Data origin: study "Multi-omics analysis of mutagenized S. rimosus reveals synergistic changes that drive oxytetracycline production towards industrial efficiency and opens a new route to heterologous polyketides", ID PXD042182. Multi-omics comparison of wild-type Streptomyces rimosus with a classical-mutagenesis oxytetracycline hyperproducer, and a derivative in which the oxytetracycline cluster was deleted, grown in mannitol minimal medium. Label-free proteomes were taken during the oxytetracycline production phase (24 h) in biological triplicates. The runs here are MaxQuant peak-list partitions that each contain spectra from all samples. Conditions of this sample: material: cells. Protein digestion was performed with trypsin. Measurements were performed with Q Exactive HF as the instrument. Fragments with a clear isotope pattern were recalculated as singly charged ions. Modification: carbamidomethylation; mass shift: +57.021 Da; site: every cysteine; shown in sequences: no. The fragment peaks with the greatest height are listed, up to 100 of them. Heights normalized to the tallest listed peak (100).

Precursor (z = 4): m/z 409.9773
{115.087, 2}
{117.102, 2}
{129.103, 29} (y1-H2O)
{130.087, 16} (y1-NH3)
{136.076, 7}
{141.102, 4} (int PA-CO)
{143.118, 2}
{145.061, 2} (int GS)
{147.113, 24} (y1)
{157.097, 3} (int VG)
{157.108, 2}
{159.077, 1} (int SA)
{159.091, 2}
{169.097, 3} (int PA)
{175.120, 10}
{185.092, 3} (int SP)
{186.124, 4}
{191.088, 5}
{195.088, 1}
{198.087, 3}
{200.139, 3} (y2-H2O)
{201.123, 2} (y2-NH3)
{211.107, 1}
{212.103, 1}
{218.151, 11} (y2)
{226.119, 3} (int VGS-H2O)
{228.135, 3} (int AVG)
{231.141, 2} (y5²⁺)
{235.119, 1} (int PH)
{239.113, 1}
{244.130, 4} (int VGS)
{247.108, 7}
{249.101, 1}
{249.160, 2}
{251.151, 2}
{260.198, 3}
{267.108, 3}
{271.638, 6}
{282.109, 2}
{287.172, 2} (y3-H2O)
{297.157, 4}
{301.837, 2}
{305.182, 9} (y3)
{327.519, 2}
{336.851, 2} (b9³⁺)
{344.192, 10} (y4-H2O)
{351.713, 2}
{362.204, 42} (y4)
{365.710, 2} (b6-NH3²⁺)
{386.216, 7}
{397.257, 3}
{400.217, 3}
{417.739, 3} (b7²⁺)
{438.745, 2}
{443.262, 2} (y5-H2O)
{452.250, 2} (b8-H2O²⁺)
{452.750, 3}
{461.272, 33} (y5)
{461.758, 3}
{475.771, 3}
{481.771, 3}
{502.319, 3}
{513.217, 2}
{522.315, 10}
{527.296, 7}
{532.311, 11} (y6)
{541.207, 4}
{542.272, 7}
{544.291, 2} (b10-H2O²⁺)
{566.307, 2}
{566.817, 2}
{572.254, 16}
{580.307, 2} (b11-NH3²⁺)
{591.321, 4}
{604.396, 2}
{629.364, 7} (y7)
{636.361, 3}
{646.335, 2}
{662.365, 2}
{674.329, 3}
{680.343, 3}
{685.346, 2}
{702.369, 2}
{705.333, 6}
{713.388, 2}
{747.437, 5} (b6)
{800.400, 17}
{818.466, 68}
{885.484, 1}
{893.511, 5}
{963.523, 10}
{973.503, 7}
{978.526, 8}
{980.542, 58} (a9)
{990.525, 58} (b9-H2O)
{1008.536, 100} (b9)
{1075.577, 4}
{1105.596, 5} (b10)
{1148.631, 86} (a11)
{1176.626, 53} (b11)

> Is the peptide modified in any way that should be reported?
None to report.

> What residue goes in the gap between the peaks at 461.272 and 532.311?
The spacing of 71.039 matches alanine (A), whose residue mass is 71.037.

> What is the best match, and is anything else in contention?
1. RISRPHSSSPAVGSAK - 99%

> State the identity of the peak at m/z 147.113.
The ion observed at m/z 147.113 is y1. It represents the last residue (K), charge 1+.

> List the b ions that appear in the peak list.
b6, b7, b9, b10 and b11.